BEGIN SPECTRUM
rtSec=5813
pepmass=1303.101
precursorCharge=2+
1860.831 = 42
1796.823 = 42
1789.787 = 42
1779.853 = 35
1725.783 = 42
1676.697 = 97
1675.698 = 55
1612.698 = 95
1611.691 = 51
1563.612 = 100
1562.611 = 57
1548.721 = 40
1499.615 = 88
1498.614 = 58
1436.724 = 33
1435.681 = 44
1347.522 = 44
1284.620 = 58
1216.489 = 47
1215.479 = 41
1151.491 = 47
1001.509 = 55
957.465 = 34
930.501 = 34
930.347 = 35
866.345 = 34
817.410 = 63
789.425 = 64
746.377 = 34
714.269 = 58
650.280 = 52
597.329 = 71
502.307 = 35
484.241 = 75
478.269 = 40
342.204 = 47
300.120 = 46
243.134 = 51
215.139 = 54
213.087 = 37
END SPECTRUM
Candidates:
1. YGLPDSLAILSEMGEVTDGM[+15.9949]M[+15.9949]DTK - good
Modified residues: oxidation on M20 and oxidation on M21; Cleavages seen: 7 of 23; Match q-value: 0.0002; Species: Homo sapiens
Explained peaks:
650.28 → y6-CH4SO
714.27 → y6
746.38 → b7
817.41 → b8
930.35 → y8
930.50 → b9
1151.49 → y11-CH4SO
1215.48 → y11
1216.49 → y11 iso1
1498.61 → y14-CH4SO
1499.62 → y14-CH4SO iso1
1562.61 → y14
1563.61 → y14 iso1
1611.69 → y15-CH4SO
1612.70 → y15-CH4SO iso1
1675.70 → y15
1676.70 → y15 iso1

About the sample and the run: Origin (species): Homo sapiens. Recorded for this sample: material: cells; extract: anti-Flag immunoprecipitation. The peptides come from proteins digested with trypsin. Acquired on Q Exactive HF with HCD.